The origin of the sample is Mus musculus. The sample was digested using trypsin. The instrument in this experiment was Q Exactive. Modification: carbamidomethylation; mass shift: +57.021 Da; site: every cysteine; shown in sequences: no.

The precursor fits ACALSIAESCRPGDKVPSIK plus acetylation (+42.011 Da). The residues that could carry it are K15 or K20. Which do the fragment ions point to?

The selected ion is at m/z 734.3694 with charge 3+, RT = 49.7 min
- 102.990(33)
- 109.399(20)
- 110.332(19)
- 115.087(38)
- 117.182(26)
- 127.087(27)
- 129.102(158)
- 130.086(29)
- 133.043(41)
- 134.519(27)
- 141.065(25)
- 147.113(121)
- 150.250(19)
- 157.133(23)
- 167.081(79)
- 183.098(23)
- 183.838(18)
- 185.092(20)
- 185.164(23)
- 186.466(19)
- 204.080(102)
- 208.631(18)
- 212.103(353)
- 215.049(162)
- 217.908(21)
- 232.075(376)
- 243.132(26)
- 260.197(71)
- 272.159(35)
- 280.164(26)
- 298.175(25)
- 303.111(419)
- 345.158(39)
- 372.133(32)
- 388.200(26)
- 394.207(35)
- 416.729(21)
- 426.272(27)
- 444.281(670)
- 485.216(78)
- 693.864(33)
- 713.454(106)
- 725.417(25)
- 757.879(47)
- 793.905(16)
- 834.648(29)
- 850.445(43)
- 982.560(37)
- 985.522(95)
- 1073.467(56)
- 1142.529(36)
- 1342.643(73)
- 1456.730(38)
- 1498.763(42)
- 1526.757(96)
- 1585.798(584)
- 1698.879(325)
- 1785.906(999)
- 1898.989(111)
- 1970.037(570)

Modified at K15: ACALSIAESCRPGDK[Acetyl]VPSIK. The assignment to K15 agrees with y(1) at 147.113, y(2) at 260.197 and y(4) at 444.281, while the assignment to K20 does not.

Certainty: 0.99
Peak labels: 129.102 -> y(1)-H2O, 130.086 -> y(1)-NH3, 133.043 -> Imm-C(cam), 147.113 -> y(1), 167.081 -> internal PS-H2O, 185.092 -> internal PS, 204.080 -> a(2), 232.075 -> b(2), 260.197 -> y(2), 272.159 -> internal ALS, 280.164 -> internal PSI-H2O, 298.175 -> internal PSI, 303.111 -> b(3), 345.158 -> internal CAL, 426.272 -> y(4)-H2O, 444.281 -> y(4), 485.216 -> b(5)-H2O, 713.454 -> y(6), 757.879 -> y(13)^2, 982.560 -> y(9), 985.522 -> y(18)^2, 1585.798 -> y(14), 1698.879 -> y(15), 1785.906 -> y(16), 1898.989 -> y(17), 1970.037 -> y(18)